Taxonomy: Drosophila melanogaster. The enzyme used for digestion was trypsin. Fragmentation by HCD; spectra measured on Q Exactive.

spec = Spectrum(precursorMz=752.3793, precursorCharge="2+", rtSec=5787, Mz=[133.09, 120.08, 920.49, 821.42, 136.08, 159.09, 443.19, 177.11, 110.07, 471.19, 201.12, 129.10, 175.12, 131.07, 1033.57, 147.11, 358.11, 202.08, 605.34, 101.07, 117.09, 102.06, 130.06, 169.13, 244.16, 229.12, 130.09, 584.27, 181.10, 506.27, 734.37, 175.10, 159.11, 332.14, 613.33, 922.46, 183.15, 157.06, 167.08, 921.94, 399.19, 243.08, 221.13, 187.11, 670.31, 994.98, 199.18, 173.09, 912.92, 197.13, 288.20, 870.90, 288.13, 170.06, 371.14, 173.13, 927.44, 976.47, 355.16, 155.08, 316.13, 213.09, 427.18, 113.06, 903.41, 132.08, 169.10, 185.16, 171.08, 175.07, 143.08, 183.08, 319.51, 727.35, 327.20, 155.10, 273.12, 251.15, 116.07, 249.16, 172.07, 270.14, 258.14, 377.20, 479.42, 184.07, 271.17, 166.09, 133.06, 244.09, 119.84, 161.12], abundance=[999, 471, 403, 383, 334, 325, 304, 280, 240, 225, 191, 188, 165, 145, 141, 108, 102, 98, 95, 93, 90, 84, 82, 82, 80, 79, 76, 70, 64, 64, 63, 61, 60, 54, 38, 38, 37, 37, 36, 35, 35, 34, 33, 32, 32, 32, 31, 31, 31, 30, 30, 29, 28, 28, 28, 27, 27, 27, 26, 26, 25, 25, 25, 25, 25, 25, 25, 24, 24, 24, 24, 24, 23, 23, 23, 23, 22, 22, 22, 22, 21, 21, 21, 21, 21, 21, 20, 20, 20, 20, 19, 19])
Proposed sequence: [-17.0265]-QMDIIVSEVSMIR (99%)
Formula: C64H110N16O21S2 | Precursor error: -2.2 ppm | Matched intensity: 28% | Backbone bonds with an ion: 9 of 12 | Protein: DNA-directed RNA polymerase II subunit RPB2 (Polr2B, P08266) | Residues: 594-606 | Organism: Drosophila melanogaster | Precursor neutral mass: 1502.744 Da
What each peak is: 101.07 is immonium Q, 102.06 is immonium E, 175.12 is y1, 243.08 is b2, 271.17 is y2-NH3, 288.20 is y2, 358.11 is b3, 443.19 is a4, 471.19 is b4, 506.27 is y4, 584.27 is b5, 605.34 is y5, 821.42 is y7, 920.49 is y8, 1033.57 is y9